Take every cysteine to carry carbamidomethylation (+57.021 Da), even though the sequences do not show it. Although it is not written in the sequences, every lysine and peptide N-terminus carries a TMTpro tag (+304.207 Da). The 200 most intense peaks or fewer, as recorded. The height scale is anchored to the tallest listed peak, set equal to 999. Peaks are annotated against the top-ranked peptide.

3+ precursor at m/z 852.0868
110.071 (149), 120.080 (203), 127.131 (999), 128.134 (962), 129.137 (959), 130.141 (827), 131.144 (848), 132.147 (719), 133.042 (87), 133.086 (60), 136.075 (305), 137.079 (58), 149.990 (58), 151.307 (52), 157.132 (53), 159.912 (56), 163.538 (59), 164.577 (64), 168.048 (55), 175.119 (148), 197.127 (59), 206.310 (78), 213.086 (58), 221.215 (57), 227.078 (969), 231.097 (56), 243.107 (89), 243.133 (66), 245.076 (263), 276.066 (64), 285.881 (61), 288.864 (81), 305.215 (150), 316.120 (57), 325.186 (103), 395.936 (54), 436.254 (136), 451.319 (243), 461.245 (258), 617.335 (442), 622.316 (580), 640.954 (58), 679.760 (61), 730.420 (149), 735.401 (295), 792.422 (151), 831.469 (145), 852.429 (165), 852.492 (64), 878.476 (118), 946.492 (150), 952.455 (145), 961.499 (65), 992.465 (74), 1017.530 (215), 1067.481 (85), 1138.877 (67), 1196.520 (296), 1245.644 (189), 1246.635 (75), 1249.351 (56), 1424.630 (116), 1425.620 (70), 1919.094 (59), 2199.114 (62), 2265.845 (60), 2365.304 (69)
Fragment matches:
ion	m/z
y1 +R	175.119
y5	461.245
y7 +GV	617.335
y8 +I	730.420
y9 +T	831.469
y10 +D	946.492
y11 +A	1017.530
y13 +DI	1245.644
b1 +M	436.254
b3 +AD	622.316
b4 +L	735.401
b5 +G	792.422
b6 +C	952.455
b7 +D	1067.481
b8 +E	1196.520
b10 +ID	1424.630
internal EI	243.133
internal DE	245.076
internal CD	276.066
immonium C(cam)	133.042
intact tag	305.215
tag reporter	127.131
tag reporter	128.134
tag reporter	129.137
tag reporter	130.141
tag reporter	131.144
tag reporter	132.147
ID: MADLGCDEIDIADTIGVGTAGR [0.99]
Formula: C99[13C]7H177N27[15N]2O39S2
Monoisotopic mass: 2553.2375 Da
Error: +0.4 ppm
Explained intensity: 69%
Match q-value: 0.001
Measured neutral mass: 2553.239 Da

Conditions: Digestion of the proteins employed trypsin. Data were collected on Orbitrap Exploris 480. Fragments with a clear isotope pattern were recalculated as singly charged ions.